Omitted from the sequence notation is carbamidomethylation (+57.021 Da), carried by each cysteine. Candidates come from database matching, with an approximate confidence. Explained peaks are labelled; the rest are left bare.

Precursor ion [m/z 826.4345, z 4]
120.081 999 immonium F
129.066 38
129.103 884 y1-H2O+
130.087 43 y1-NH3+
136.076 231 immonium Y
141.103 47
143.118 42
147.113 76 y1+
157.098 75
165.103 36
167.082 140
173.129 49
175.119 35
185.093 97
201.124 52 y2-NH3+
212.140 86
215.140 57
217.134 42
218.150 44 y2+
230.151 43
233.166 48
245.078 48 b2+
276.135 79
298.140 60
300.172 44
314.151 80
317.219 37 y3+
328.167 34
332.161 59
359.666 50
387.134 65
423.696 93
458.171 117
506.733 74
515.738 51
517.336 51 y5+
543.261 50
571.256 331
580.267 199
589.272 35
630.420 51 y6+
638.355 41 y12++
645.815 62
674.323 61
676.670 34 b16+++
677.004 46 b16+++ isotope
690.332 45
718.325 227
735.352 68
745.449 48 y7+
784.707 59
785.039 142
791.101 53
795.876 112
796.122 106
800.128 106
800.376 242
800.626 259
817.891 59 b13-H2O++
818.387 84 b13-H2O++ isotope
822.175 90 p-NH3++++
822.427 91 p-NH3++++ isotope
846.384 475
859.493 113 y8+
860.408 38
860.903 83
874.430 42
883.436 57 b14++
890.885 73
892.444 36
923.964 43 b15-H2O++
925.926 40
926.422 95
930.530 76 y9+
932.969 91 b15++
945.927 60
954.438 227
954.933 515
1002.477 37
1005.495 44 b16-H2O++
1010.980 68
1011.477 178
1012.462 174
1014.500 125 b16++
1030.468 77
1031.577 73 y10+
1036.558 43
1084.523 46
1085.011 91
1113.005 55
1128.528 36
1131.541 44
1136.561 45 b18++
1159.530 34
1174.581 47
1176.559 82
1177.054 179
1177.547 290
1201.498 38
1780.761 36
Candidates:
1) EDIGINLHHYHWHLVYPFTANDLSIVAK, confident
Modified residues: none; Formula: C155H224N40O41; Intensity explained: 34%; Cleavages seen: 13 of 27; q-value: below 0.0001; Residues the ladder does not order: E1-D2, I3-L14, P17-F18, S24-I25

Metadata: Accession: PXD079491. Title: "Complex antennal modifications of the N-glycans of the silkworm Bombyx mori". organism=Bombyx mori. Protein digestion was performed with trypsin. Fragmentation was carried out by HCD, with Q Exactive HF as the instrument.